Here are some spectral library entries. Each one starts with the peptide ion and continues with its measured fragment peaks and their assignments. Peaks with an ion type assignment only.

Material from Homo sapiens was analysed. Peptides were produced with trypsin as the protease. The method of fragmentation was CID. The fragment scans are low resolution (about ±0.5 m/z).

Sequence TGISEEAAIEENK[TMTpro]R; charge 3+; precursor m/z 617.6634
• pk 272.19 6 b3
• pk 488.27 4 b5
• pk 490.32 20 y5 2+
• pk 546.85 19 y6 2+
• pk 582.35 23 y7 2+
• pk 599.36 16 b6-H2O
• pk 608.96 27 y8-H2O 2+
• pk 682.41 32 y9 2+
• pk 688.36 4 b7
• pk 746.89 27 y10 2+
• pk 759.35 5 b8
• pk 790.47 100 y11 2+
• pk 846.96 9 y12 2+
• pk 872.44 4 b9
P(correct): 0.99

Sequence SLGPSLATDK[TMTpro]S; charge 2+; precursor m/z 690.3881
• pk 537.28 25 b6-H2O
• pk 538.37 41 y2
• pk 555.30 18 b6
• pk 561.78 49 y8 2+
• pk 590.29 92 y9 2+
• pk 608.28 18 b7-H2O
• pk 626.37 23 b7
• pk 637.82 49 b10 2+ or y10-H2O 2+
• pk 653.37 32 y3
• pk 654.37 10 y3 M+1
• pk 681.41 60 prec-H2O 2+
• pk 754.40 74 y4
• pk 755.34 15 y4 M+1
• pk 825.47 100 y5
• pk 826.43 20 y5 M+1
• pk 842.36 13 b9
• pk 938.63 15 y6
P(correct): 0.99

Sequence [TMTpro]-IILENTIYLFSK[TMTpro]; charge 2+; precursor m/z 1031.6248
• pk 390.25 16 a1
• pk 418.37 67 b1
• pk 451.34 28 y1
• pk 531.34 41 b2
• pk 538.37 44 y2
• pk 644.49 33 b3
• pk 685.46 74 y3
• pk 686.33 17 y3 M+1
• pk 773.58 44 b4
• pk 798.52 53 y4
• pk 887.64 31 b5
• pk 961.61 100 y5
• pk 962.51 25 y5 M+1
• pk 988.66 33 b6
• pk 1074.72 30 y6
• pk 1083.77 34 b7-H2O
• pk 1101.72 58 b7
• pk 1102.58 14 b7 M+1
• pk 1175.72 21 y7
• pk 1264.82 65 b8
• pk 1265.77 19 b8 M+1
• pk 1289.79 39 y8
• pk 1290.74 17 y8 M+1
• pk 1377.87 60 b9
• pk 1378.79 20 b9 M+1
• pk 1418.83 41 y9
• pk 1524.94 40 b10
• pk 1531.90 44 y10
• pk 1611.97 16 b11
• pk 1644.99 53 y11
• pk 1645.99 23 y11 M+1
P(correct): 0.99

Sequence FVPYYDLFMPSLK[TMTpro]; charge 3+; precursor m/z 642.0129
• pk 247.18 14 b2
• pk 374.76 100 y4 2+
• pk 440.23 60 y5 2+
• pk 451.35 88 y1
• pk 452.35 10 y1 M+1
• pk 513.77 12 y6 2+
• pk 564.46 18 y2
• pk 570.39 24 y7 2+
• pk 633.47 9 y3-H2O
• pk 651.42 18 y3
• pk 728.33 24 b12-H2O 2+
• pk 737.33 19 b12 2+
• pk 748.48 27 y4
• pk 785.34 9 b6
• pk 830.42 20 y11-H2O 2+
• pk 839.44 49 y11 2+
• pk 898.42 11 b7
• pk 1045.52 25 b8
• pk 1046.52 14 b8 M+1
• pk 1176.56 44 b9
• pk 1177.60 28 b9 M+1
P(correct): 0.95
Also possible: FVPYYDIFMPSLK[TMTpro]: 0.05